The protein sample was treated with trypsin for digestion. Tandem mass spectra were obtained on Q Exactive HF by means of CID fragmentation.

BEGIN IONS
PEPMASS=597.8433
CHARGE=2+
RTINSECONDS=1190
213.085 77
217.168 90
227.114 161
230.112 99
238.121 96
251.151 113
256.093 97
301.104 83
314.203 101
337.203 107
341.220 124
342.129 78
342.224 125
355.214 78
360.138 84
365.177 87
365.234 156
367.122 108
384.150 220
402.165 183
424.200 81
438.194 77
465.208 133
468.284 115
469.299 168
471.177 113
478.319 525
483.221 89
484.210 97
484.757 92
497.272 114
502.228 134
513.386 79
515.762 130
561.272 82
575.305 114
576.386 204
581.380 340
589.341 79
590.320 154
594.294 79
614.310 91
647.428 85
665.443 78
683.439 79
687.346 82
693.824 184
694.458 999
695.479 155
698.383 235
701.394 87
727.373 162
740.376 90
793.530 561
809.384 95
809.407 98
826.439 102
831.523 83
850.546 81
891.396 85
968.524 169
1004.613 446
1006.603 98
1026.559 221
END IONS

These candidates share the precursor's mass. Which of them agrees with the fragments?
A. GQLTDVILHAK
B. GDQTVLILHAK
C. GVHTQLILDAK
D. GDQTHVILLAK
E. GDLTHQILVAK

Answer: B (GDQTVLILHAK). Counting the matched b and y ions gives 4 for A, 7 for B, 0 for C, 2 for D and 0 for E.

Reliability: near certain, 99%
Fragment annotation:
ion	m/z
y3	355.214
b4-H2O	384.150
b4	402.165
y4	468.284
b5-H2O	483.221
b5-NH3	484.210
y5	581.380
parent-NH3^2+	589.341
b6	614.310
y6	694.458
y7	793.530
y9-H2O	1004.613